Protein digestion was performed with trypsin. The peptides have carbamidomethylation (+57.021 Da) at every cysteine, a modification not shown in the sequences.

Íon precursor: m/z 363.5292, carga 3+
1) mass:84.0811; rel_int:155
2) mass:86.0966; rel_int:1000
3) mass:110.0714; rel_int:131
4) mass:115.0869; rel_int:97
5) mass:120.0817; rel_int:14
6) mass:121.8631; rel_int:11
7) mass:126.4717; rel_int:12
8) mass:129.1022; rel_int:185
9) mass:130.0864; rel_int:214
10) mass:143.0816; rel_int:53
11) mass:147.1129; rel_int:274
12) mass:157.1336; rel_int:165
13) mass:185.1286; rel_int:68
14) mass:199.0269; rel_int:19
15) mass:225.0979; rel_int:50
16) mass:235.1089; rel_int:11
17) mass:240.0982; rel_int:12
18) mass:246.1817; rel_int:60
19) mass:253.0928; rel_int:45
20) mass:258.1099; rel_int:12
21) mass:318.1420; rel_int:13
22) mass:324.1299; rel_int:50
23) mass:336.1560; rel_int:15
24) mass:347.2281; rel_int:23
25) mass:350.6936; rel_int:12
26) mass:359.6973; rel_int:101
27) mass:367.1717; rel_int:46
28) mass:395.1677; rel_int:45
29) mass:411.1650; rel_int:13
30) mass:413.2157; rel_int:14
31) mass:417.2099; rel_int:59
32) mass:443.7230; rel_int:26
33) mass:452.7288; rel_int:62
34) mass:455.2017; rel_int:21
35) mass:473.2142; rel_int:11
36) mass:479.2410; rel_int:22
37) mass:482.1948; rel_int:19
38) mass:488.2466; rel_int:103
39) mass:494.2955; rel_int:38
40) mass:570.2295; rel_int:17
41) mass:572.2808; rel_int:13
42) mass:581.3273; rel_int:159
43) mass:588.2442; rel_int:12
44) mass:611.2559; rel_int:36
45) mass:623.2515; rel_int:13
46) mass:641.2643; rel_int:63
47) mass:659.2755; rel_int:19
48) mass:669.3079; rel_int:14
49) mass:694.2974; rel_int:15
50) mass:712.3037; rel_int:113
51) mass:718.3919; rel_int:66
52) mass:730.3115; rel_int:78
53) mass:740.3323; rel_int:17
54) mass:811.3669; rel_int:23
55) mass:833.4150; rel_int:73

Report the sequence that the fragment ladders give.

From precursor m/z 363.5292 and charge 3+, the neutral mass comes to 1087.566 Da.

y series (read from the C-terminus; start 19.018, water plus a proton):
y1 147.1129: +128.0951 = K
y2 246.1817: +99.0688 = V
y3 347.2281: +101.0464 = T
y4 494.2955: +147.0674 = F
y5 581.3273: +87.0318 = S
y6 718.3919: +137.0646 = H
y7 833.4150: +115.0231 = D
Step from the final y ion to the whole peptide (MH+): 255.16 = a gap, perhaps R + V

So far the sequence reads [255.16]DHSFTVK, with masses in place of the unread parts.

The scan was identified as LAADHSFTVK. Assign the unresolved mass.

Gap 255.16 -> LAA (255.158)
Peptide mass: 1087.566 Da (calculated).

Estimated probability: 99%
Peak identities: 84.0811 (K-NH3 immonium) | 86.0966 (L/I immonium) | 110.0714 (H immonium) | 115.0869 (int AA-CO) | 120.0817 (F immonium) | 129.1022 (y1-H2O) | 130.0864 (y1-NH3) | 143.0816 (int AA) | 147.1129 (y1) | 157.1336 (a2) | 185.1286 (b2) | 225.0979 (int HS) | 235.1089 (int SF) | 246.1817 (y2) | 253.0928 (int DH) | 258.1099 (int AAD) | 318.1420 (int SFT-H2O) | 324.1299 (int ADH) | 336.1560 (int SFT) | 347.2281 (y3) | 350.6936 (y6-H2O 2+) | 359.6973 (y6 2+) | 395.1677 (int AADH) | 411.1650 (int ADHS) | 417.2099 (y7 2+) | 443.7230 (y8-H2O 2+) | 452.7288 (y8 2+) | 473.2142 (int HSFT) | 479.2410 (y9-H2O 2+) | 488.2466 (y9 2+) | 494.2955 (y4) | 581.3273 (y5) | 718.3919 (y6) | 833.4150 (y7)